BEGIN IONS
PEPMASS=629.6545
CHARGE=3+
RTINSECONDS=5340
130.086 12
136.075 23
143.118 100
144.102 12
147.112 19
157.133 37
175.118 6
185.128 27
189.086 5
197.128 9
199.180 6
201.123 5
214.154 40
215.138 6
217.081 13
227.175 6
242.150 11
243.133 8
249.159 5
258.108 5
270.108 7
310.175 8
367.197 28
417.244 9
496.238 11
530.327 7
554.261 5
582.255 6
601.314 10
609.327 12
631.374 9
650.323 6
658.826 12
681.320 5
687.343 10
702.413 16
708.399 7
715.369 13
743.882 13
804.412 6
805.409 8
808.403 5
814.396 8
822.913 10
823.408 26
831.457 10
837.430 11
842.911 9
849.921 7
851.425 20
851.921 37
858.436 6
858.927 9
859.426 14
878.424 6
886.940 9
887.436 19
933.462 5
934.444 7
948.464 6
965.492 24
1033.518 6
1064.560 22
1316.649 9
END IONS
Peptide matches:
1) LASE[+57.0215]LDHVQEVLEGYK (prob. 65%)
2) anything else (prob. 35%)
Observed mass: 1885.942 Da
Annotation:
130.086,y1-NH3
136.075,immonium Y
147.112,y1
157.133,a2
185.128,b2
215.138,int(LE-CO)
243.133,int(LE)
258.108,int(QE)
310.175,y2
367.197,y3
496.238,y4
601.314,y10++
609.327,y5
658.826,y11++
708.399,y6
715.369,y12++
808.403,y13++
837.430,y7
842.911,y14-H2O++
851.921,y14++
878.424,y15-H2O++
887.436,y15++
948.464,y8-NH3
965.492,y8
1064.560,y9
1316.649,y11

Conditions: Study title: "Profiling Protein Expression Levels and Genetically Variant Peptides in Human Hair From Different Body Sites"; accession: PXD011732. Organism: Homo sapiens. Proteolysis: trypsin. Acquisition details: instrument Q Exactive, fragmentation HCD.